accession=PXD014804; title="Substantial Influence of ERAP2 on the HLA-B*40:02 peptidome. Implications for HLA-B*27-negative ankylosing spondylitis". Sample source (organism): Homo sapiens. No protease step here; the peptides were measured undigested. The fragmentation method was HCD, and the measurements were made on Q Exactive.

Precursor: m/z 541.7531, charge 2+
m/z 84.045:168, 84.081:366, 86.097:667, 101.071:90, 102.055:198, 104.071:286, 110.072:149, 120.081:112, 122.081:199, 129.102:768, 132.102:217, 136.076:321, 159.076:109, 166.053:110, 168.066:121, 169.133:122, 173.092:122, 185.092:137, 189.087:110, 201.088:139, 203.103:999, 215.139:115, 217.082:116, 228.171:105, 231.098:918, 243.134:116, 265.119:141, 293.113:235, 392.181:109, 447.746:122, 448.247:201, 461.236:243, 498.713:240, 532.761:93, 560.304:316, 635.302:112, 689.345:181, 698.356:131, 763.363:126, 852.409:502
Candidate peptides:
1. TEYEVKDQA (high)
Explained intensity: 47%
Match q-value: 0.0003
Source protein: Polyadenylate-binding protein-interacting protein 1 (PAIP1, Q9H074)
Precursor neutral mass: 1081.492 Da
Residues the ladder does not order: T1-E2, K6-A9
What each peak is: y(4) = 461.236; y(5) = 560.304; y(6) = 689.345; y(7) = 852.409; b(2) = 231.098; y(2)-NH3 = 201.088; a(2) = 203.103; internal YEV = 392.181; Imm-E-H2O = 84.045; Imm-K-NH3 = 84.081; Imm-Q = 101.071; Imm-E = 102.055; Imm-Y = 136.076